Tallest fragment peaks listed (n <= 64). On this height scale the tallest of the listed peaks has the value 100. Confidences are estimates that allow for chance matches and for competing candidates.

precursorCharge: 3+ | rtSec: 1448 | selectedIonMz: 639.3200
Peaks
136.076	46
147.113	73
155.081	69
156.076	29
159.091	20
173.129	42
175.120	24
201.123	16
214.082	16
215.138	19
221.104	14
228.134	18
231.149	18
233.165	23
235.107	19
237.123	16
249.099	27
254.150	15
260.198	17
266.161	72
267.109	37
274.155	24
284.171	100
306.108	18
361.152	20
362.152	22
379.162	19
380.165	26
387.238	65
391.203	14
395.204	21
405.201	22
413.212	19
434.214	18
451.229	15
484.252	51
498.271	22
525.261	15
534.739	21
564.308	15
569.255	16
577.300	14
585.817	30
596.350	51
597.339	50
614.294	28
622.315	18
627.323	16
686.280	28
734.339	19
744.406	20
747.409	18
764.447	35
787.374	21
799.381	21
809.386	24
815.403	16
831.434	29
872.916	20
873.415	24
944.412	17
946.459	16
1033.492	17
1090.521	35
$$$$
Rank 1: (carb)-KFLQEHGSDSFLAEHK
Reliability: highly likely
Mods: carbamylation on the N-terminus; Chemical formula: C85H126N24O27; Calculated mass: 1914.9224 Da; Precursor mass error: +8.2 ppm; Species: Homo sapiens; Residues whose order the peaks leave open: L3-E5
Fragment matches: y2 = 284.171, y1 = 147.113, y2-H2O = 266.161, y4 = 484.252, y5 = 597.339, y10 = 1090.521, y7 = 831.434, y11²⁺ = 614.294, b6-NH3 = 809.386, y15²⁺ M+1 = 873.415, b6-NH3²⁺ = 405.201, y3-H2O = 395.204, b9-NH3²⁺ = 534.739, y14²⁺ = 799.381, y15²⁺ = 872.916, y6 = 744.406, y3 = 413.212, y9 = 1033.492, y8 = 946.459, internal LAEH = 451.229

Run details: Derived from Homo sapiens. Note that fragmentation was by HCD.